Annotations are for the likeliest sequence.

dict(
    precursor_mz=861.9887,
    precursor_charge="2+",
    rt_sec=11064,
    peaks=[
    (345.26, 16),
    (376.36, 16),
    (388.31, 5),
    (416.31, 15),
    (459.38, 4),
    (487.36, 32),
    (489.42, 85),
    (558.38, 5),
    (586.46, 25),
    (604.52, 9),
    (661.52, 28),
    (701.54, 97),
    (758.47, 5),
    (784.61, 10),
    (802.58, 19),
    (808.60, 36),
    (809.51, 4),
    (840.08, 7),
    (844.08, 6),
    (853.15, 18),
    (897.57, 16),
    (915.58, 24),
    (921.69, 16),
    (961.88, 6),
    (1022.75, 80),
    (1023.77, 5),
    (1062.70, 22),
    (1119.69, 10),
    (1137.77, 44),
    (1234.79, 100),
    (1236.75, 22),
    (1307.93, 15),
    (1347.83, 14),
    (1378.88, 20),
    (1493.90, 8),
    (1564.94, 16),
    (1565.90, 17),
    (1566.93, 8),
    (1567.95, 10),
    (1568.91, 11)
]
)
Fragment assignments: 345.26 b1, 376.36 y1, 388.31 a2, 416.31 b2, 459.38 a3, 487.36 b3, 489.42 y2, 558.38 a4, 586.46 b4, 604.52 y3, 661.52 y4, 701.54 b5, 784.61 b6-H2O, 802.58 b6, 808.60 y5, 809.51 y5 M+1, 853.15 parent-H2O++, 897.57 b7-H2O, 915.58 b7, 921.69 y6, 1022.75 y7, 1023.77 y7 M+1, 1062.70 b8, 1119.69 b9, 1137.77 y8, 1234.79 b10, 1236.75 y9, 1307.93 y10, 1347.83 b11, 1378.88 y11
First choice: (+229.16)-DAAVDTLFGDLK(+229.16), 99%
Modifications: a TMT 6/10/11-plex tag on the N-terminus and a TMT 6/10/11-plex tag on K12
Molecular formula: C72[13C]8H129N15[15N]2O24
Calculated monoisotopic mass: 1721.9605 Da
Error: +1.3 ppm
Explained intensity: 90%
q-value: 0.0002
Protein's organism: Homo sapiens
Observed mass: 1721.963 Da

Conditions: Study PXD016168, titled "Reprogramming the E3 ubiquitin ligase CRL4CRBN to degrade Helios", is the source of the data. Sample species: Homo sapiens. Conditions of this sample: run type: fraction series; strain: Jurkat; material: cells; health: T-cell acute lymphoblastic leukemia cell line; time: 4 hours; tmt channels: vehicle (DMSO) x3, ALV1 1 µM, ALV2 1 µM; fraction: 18. The digest was prepared with trypsin. Data were collected with CID fragmentation on Orbitrap Fusion Lumos. Fragment tolerance: 0.5 m/z.